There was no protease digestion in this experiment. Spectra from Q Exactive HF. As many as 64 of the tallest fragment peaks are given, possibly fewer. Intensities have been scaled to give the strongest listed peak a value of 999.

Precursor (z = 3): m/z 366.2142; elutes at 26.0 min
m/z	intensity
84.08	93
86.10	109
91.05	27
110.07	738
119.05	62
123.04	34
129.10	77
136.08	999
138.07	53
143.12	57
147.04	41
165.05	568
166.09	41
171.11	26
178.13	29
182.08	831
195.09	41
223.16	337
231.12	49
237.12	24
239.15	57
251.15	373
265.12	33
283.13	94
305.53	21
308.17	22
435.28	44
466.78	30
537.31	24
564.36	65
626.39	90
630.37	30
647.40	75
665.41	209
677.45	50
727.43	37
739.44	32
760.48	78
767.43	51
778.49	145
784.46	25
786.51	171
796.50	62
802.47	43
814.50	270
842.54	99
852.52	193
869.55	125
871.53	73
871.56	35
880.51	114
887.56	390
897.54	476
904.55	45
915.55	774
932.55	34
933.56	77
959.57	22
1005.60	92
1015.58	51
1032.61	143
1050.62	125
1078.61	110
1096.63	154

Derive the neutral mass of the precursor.
By the relation M = (m/z − 1.00728) × 3, M is 1095.621 Da.

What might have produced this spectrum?
HLKKHGLTY
Estimated confidence: 99%

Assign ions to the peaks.
y1	182.08
y2	283.13
y8	959.57
b2	251.15
b7	814.50
b8	915.55
y2-H2O	265.12
b5-H2O	626.39
b7-H2O	796.50
b8-H2O	897.54
a2	223.16
a7	786.51
a8	887.56
precursor	1096.63
internal GL-CO	143.12
internal GL	171.11
internal HG	195.09
internal HGL	308.17
Imm-K-NH3	84.08
Imm-L/I	86.10
Imm-H	110.07
Imm-Y	136.08

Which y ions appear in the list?
y1, y2 and y8.

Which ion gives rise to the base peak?
For m/z 136.08, the assignment is Imm-Y: the immonium ion of tyrosine.

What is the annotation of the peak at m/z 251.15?
The peak at m/z 251.15 belongs to b2, i.e. the first 2 residues (HL), charge 1+.

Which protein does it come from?
Transcription termination factor 2 (TTF2, Q9UNY4, Homo sapiens), residues 1028 to 1036.